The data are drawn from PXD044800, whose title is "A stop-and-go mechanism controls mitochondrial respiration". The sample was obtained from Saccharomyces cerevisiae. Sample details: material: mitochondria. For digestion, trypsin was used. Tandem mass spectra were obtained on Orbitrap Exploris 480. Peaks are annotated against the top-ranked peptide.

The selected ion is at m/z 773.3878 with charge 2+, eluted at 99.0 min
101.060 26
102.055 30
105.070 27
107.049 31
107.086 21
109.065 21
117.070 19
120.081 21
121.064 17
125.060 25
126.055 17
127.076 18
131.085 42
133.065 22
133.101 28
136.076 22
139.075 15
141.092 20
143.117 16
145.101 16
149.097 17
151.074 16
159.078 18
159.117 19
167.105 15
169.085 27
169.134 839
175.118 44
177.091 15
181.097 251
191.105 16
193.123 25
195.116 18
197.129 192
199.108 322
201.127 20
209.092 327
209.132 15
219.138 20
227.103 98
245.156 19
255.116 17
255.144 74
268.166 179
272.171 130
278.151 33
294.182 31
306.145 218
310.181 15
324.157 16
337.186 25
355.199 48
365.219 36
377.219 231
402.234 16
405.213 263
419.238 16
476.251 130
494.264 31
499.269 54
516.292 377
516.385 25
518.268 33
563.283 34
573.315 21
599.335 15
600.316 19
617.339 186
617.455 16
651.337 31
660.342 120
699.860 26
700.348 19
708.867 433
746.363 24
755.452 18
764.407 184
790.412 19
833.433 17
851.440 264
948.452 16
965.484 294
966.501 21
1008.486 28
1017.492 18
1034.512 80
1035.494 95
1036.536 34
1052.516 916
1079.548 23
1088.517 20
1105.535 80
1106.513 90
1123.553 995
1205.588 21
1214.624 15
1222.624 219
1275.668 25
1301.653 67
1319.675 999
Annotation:
- 1319.68: y12
- 1123.55: y10
- 1052.52: y9
- 169.13: int PV-CO
- 708.87: y13 2+
- 516.29: y4
- 209.09: b2-H2O
- 199.11: a2
- 965.48: y8
- 851.44: y7
- 405.21: b4-H2O
- 1222.62: y11
- 306.15: b3-H2O
- 197.13: int PV
- 617.34: y5
- 764.41: y6
- 268.17: int PVA
- 272.17: y2
- 476.25: b5-H2O
- 660.34: y12 2+
- 227.10: b2
- 1035.49: y9-NH3
- 1106.51: y10-NH3
- 1034.51: y9-H2O
- 1105.54: y10-H2O
- 255.14: y2-NH3
- 1301.65: y12-H2O
- 499.27: y4-NH3
- 355.20: int PVAS
- 175.12: y1
- 365.22: int PPVA
- 563.28: b6-H2O
- 294.18: int PPV
- 651.34: y12-H2O 2+
- 494.26: b5
- 102.06: a1
- 699.86: y13-H2O 2+
- 1205.59: y11-NH3
- 120.08: Imm-F
- 600.32: y5-NH3
- 700.35: y13-NH3 2+
- 159.08: int AS
- 833.43: y7-H2O
- 948.45: y8-NH3
- 324.16: b3
- 419.24: y3
- 599.34: y5-H2O
Peptide matches: {"EPPVASNSFTPFPR": "firm, 99%"}
Molecular formula: C71H104N18O21
Theoretical neutral mass: 1544.7623 Da
Species: Saccharomyces cerevisiae
Termini: one end was not made by the enzyme